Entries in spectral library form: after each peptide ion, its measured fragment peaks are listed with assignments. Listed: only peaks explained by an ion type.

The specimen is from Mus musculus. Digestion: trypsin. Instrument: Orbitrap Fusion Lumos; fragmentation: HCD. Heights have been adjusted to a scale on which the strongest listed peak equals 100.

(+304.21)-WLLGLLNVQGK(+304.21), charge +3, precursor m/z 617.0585
- 101.071/3 [imm Q]
- 143.118/2 [LG-CO internal]
- 171.113/3 [LG internal]
- 186.124/9 [NV-CO internal]
- 214.118/4 [NV internal]
- 226.164/5 [y(1)++]
- 228.134/16 [LN internal]
- 254.674/3 [y(2)++]
- 284.197/3 [LLG internal]
- 305.215/9 [intact tag]
- 310.190/5 [y(3)-NH3++]
- 318.704/2 [y(3)++]
- 327.203/3 [LNV internal]
- 341.218/3 [LLN internal]
- 451.320/20 [y(1)]
- 463.299/4 [a(1)]
- 491.294/21 [b(1)]
- 508.342/82 [y(2)]
- 604.378/32 [b(2)]
- 619.374/21 [y(3)-NH3]
- 636.401/45 [y(3)]
- 689.470/2 [a(3)]
- 717.462/27 [b(3)]
- 735.470/11 [y(4)]
- 774.484/100 [b(4)]
- 832.490/3 [y(5)-NH3]
- 849.512/11 [y(5)]
- 859.574/11 [a(5)]
- 887.568/72 [b(5)]
- 1000.652/11 [b(6)]
- 1114.693/11 [b(7)]
Conf.: 0.99

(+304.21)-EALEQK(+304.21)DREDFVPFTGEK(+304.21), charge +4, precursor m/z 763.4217
- 305.215/27 [intact tag]
- 451.320/100 [y(1)]
- 580.362/19 [y(2)]
- 608.333/60 [b(10)+++]
- 637.385/43 [y(3)]
- 657.355/26 [b(11)+++]
- 690.377/46 [b(12)+++]
- 711.909/12 [b(7)++]
- 722.728/20 [b(13)+++]
- 738.432/50 [y(4)]
- 747.423/32 [b(4)]
- 758.918/12 [prec-H2O++++]
- 771.753/19 [b(14)+++]
- 805.439/32 [b(15)+++]
- 885.505/21 [y(5)]
- 911.993/33 [b(10)++]
- 982.558/41 [y(6)]
- 985.528/40 [b(11)++]
Conf.: 0.99